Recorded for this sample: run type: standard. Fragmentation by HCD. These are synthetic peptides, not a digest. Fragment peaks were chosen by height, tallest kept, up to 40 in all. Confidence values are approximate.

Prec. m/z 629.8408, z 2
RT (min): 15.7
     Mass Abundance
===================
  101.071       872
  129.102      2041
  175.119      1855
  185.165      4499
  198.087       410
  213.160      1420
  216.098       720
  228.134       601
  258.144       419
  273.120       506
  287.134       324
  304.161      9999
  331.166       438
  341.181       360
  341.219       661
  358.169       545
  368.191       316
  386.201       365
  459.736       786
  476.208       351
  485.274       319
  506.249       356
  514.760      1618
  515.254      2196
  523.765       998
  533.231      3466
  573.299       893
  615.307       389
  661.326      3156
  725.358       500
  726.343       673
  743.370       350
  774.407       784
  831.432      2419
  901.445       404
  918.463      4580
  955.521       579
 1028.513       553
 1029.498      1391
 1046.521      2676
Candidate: LVQSGIKGGDER
Estimated probability: 99%
Alternative assignments: nothing close
PTMs: none
Theoretical neutral mass: 1257.6677 Da
Mass error: -0.5 ppm
Explained intensity: 91%
Stretches of unproven order: G9-D10
Peaks accounted for:
304.16 → y2
918.46 → y9
185.17 → a2
533.23 → y5
661.33 → y6
1046.52 → y10
831.43 → y8
515.25 → y10-NH3(2+)
175.12 → y1
514.76 → y10-H2O(2+)
213.16 → b2
1029.50 → y10-NH3
523.77 → y10(2+)
573.30 → y11(2+)
101.07 → imm. Q
459.74 → y9(2+)
774.41 → y7
216.10 → int. QS
341.22 → b3
228.13 → int. VQ
955.52 → b10
1028.51 → y10-H2O
358.17 → int. KGGD
273.12 → int. QSG
331.17 → y6(2+)
258.14 → int. SGI
198.09 → int. QS-H2O
901.45 → y9-NH3
386.20 → int. QSGI
476.21 → y4
287.13 → y2-NH3
485.27 → b5